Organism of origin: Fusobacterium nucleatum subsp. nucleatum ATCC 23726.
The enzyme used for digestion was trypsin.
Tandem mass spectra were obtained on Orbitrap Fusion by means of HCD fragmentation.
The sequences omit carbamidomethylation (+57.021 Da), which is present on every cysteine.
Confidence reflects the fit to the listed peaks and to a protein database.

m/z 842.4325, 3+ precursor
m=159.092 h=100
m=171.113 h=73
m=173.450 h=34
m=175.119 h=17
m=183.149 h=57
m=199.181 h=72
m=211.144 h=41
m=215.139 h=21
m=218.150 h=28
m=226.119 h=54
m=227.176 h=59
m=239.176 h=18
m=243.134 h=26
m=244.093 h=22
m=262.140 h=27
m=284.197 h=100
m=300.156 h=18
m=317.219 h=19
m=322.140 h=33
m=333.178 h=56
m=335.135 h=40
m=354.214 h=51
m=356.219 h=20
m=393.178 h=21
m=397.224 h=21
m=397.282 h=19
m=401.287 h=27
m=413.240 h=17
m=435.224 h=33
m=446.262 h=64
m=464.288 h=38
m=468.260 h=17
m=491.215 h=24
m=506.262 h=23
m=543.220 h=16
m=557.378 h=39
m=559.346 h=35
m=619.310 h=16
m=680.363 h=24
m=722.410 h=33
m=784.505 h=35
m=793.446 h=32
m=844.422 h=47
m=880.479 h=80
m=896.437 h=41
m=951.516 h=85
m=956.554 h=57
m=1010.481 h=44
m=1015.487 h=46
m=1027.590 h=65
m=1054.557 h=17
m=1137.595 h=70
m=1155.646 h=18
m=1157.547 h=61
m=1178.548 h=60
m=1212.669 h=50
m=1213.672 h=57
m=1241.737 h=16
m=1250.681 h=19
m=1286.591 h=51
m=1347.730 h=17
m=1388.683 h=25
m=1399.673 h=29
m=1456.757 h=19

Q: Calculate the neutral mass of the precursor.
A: 2524.276 Da [(m/z − 1.00728) × 3].

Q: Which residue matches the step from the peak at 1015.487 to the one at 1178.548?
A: Measured gap 163.061 versus residue mass 163.063: a match to tyrosine (Y).

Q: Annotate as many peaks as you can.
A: 262.140 (y2), 333.178 (y3), 446.262 (y4), 559.346 (y5), 722.410 (y6), 793.446 (y7), 397.224 (y7++), 880.479 (y8), 951.516 (y9), 1137.595 (y10), 1250.681 (y11), 1347.730 (y12), 335.135 (b3), 1015.487 (b9), 1178.548 (b10), 1388.683 (b12), 543.220 (b5-NH3), 300.156 (internal IAD), 322.140 (internal SAY), 354.214 (internal PQK), 393.178 (internal ASAY), 413.240 (internal IIAD), 435.224 (internal SAYI), 468.260 (internal NPQK), 491.215 (internal PTEY), 159.092 (immonium W)

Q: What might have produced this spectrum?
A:
- YGNPQKPTEYPLWASAYIIADK | 0.99
Probably mixed in: LLDQGQAGDNIGVLLR [z=2] - 175.119 (y1), 227.176 (b2), 401.287 (y3), 557.378 (y5), 784.505 (y7), 956.554 (y9), 1027.590 (y10), 1155.646 (y11), 1212.669 (y12)